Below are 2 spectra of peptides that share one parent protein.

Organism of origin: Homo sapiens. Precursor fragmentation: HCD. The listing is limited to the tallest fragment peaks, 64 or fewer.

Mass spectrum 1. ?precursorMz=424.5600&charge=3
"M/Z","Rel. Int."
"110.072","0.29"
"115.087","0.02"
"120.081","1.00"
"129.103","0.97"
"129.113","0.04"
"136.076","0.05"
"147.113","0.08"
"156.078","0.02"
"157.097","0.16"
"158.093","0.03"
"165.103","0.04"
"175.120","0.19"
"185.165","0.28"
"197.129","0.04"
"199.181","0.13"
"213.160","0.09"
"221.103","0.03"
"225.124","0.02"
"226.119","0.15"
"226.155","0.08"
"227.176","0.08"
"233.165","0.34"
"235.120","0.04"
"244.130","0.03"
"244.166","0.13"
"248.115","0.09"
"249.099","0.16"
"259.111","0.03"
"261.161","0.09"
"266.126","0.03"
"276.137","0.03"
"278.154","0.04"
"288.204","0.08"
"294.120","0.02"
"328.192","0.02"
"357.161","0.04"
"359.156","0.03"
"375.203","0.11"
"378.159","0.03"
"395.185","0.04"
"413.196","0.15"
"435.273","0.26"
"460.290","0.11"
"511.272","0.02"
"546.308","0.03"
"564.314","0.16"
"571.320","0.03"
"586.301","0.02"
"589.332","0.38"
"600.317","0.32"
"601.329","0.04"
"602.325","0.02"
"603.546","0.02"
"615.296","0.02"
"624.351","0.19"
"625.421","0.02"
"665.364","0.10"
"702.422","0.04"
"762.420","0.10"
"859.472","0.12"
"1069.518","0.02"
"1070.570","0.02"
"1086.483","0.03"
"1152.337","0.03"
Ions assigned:
175.120	y1
288.204	y2
435.273	y3
564.314	y4
665.364	y5
762.420	y6
859.472	y7
276.137	b2
413.196	b3
158.093	y1-NH3
546.308	y4-H2O
259.111	b2-NH3
395.185	b3-H2O
110.072	imm(H)
120.081	imm(F)
129.113	imm(R)
Ranking:
  FQHPPTEFIR - 90%

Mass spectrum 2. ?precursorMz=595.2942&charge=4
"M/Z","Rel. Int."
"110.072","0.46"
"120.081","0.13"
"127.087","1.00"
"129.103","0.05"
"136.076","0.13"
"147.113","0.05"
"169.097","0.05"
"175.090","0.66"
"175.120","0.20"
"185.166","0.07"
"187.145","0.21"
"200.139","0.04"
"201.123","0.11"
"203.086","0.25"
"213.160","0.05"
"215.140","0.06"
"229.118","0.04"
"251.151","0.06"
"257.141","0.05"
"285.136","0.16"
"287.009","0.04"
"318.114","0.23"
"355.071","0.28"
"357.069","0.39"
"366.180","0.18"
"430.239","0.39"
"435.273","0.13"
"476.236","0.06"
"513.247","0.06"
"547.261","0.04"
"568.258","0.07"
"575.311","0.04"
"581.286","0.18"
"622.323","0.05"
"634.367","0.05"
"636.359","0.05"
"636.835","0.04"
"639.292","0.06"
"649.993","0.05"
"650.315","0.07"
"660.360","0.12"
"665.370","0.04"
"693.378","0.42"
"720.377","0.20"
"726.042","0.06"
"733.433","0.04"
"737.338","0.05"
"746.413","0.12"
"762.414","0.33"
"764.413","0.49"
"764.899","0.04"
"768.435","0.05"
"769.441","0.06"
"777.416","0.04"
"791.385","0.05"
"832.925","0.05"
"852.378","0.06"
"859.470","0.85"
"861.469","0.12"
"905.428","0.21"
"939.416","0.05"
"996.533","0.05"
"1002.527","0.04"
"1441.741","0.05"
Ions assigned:
175.120	y1
435.273	y3
665.370	y5
762.414	y6
859.470	y7
430.239	y7^2
996.533	y8
720.377	y12^2
649.993	y16^3
203.086	b2
318.114	b3
568.258	b5
852.378	b7
939.416	b8
175.090	a2
169.097	PA internal
201.123	DI-CO internal
229.118	DI internal
251.151	IH internal
257.141	HF-CO internal
285.136	HF internal
366.180	DIH internal
513.247	DIHF internal
581.286	PAFQH internal
110.072	imm(H)
120.081	imm(F)
Ranking:
  AMDIHFHSPAFQHPPTEFIR - 99%

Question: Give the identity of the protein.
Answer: Clusterin (CLU, P10909).

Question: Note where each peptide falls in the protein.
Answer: AMDIHFHSPAFQHPPTEFIR (257-276), FQHPPTEFIR (267-276).

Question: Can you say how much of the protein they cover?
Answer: Coverage by residue: 20 of 449 (4%).